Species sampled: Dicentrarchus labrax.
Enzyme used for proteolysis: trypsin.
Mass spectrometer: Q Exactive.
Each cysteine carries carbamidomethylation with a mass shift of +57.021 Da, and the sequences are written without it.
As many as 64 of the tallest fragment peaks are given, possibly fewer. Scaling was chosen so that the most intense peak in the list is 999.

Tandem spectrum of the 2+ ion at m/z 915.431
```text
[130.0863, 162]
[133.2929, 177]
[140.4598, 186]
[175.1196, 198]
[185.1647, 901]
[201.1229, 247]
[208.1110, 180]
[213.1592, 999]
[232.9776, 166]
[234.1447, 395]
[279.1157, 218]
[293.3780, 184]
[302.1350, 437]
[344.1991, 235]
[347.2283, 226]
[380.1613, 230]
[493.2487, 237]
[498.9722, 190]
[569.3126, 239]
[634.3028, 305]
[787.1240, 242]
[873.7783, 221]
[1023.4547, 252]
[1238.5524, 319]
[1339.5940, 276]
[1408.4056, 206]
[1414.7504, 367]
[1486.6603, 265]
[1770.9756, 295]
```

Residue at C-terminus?
Lysine [K].

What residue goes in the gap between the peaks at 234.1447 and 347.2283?
Here the gap is 113.0836, a match for leucine or isoleucine (L/I) with its residue mass of 113.0841.

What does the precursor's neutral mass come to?
1828.847 Da = 2 × (m/z − 1.00728).

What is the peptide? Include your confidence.
LVMFTSQECHYSISK
How sure: high, 99%

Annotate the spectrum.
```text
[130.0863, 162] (y1-NH3)
[133.2929, 177] (n/a)
[140.4598, 186] (n/a)
[175.1196, 198] (n/a)
[185.1647, 901] (a2)
[201.1229, 247] (internal SI)
[208.1110, 180] (n/a)
[213.1592, 999] (b2)
[232.9776, 166] (n/a)
[234.1447, 395] (y2)
[279.1157, 218] (internal MF)
[293.3780, 184] (n/a)
[302.1350, 437] (n/a)
[344.1991, 235] (b3)
[347.2283, 226] (y3)
[380.1613, 230] (internal MFT)
[493.2487, 237] (n/a)
[498.9722, 190] (n/a)
[569.3126, 239] (n/a)
[634.3028, 305] (n/a)
[787.1240, 242] (n/a)
[873.7783, 221] (n/a)
[1023.4547, 252] (y8)
[1238.5524, 319] (y10)
[1339.5940, 276] (y11)
[1408.4056, 206] (n/a)
[1414.7504, 367] (n/a)
[1486.6603, 265] (y12)
[1770.9756, 295] (n/a)
```

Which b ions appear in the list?
b2 and b3.